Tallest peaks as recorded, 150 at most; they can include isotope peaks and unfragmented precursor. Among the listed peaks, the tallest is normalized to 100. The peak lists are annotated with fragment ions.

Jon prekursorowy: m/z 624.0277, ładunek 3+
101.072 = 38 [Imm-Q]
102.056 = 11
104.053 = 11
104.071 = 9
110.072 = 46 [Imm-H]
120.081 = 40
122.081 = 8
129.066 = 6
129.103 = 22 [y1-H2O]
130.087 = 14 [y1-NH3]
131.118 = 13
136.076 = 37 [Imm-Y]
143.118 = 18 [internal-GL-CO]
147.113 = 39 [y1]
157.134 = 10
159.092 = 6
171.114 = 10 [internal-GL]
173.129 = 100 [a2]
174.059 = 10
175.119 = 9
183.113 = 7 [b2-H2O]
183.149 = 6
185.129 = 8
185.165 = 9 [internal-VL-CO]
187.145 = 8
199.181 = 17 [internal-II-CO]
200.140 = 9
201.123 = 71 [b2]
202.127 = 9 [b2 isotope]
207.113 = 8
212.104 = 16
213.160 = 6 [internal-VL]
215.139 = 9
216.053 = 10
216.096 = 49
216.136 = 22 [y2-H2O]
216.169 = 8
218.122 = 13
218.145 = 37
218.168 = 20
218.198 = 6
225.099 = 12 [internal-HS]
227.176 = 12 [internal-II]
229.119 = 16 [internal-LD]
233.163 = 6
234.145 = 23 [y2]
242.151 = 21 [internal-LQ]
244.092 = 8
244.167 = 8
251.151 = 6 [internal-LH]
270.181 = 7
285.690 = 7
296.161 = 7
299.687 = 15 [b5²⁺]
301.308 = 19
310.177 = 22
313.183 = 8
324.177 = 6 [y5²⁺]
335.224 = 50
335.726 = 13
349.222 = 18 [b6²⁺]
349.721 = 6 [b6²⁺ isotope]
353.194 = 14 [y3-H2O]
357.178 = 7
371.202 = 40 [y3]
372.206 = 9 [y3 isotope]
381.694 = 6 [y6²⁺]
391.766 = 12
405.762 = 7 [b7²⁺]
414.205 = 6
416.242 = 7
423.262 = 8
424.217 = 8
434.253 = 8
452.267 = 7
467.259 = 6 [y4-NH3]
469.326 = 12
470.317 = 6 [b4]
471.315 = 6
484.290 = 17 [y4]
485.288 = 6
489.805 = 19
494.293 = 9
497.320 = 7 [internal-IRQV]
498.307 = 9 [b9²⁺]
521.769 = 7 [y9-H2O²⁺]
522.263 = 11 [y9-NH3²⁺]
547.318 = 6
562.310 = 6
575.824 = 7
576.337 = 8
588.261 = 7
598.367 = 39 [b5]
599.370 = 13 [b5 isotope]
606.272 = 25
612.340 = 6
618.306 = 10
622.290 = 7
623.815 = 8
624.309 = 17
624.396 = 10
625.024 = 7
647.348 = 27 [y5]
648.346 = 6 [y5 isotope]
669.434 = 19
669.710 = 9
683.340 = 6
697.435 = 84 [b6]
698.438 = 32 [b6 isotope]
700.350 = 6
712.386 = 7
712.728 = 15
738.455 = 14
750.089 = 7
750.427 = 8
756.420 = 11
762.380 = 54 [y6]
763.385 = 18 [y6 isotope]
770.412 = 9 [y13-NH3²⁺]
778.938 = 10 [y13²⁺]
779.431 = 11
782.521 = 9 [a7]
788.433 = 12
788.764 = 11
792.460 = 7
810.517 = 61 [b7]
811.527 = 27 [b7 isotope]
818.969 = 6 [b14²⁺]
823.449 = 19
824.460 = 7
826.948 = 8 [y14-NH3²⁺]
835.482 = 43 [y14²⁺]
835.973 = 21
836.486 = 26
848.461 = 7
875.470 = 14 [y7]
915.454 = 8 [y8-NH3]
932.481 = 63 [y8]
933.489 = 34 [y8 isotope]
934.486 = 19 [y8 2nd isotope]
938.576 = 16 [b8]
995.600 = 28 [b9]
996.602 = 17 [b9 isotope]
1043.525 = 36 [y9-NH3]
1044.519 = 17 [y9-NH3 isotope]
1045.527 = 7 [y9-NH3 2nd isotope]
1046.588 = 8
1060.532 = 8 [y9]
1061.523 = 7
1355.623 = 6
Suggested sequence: SIIRQVLQGLDYLHSK
ID confidence: 0.90
Mods: none
Formula: C84H140N24O24
Bonds covered: 14 of 15
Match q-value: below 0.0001
Source protein: SRSF protein kinase 2 (Srpk2, O54781)
Organism: Mus musculus
Precursor neutral mass: 1869.061 Da

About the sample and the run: Sample origin: Mus musculus. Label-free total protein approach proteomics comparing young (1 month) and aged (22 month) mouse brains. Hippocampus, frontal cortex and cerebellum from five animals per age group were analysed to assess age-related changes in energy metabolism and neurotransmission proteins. Conditions of this sample: strain: C57BL/10J; extract: SDS lysate, MED FASP LysC and trypsin digest. The sample was digested using trypsin. Mass spectrometer: Q Exactive HF. Fragmentation method: HCD.